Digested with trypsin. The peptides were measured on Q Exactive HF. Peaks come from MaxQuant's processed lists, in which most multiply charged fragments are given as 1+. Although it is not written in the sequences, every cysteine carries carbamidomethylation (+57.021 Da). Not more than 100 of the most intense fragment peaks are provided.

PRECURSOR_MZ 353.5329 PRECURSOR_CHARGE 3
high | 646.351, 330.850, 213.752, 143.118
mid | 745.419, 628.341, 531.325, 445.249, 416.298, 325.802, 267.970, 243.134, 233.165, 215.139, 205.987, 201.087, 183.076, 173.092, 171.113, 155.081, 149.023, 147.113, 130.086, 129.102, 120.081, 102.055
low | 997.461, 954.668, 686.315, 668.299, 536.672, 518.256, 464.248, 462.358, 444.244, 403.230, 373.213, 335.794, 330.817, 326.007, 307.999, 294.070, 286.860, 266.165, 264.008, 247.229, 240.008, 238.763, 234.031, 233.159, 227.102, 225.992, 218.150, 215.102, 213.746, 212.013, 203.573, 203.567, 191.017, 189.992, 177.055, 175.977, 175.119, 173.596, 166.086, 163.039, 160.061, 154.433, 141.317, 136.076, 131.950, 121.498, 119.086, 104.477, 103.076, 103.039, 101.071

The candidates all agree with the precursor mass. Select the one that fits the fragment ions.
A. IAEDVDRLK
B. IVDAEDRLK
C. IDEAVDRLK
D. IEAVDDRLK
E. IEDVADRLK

D (IEAVDDRLK). The b and y ions that match come to 6 for A, 4 for B, 4 for C, 8 for D and 5 for E.

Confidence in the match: high, 99%
Fragment ions: [(147.11, "y1"), (416.30, "y3"), (531.33, "y4"), (266.17, "y4²⁺"), (646.35, "y5"), (745.42, "y6"), (373.21, "y6²⁺"), (243.13, "b2"), (129.10, "y1-H2O"), (130.09, "y1-NH3"), (628.34, "y5-H2O"), (464.25, "y8-H2O²⁺"), (215.14, "a2"), (102.06, "imm(E)")]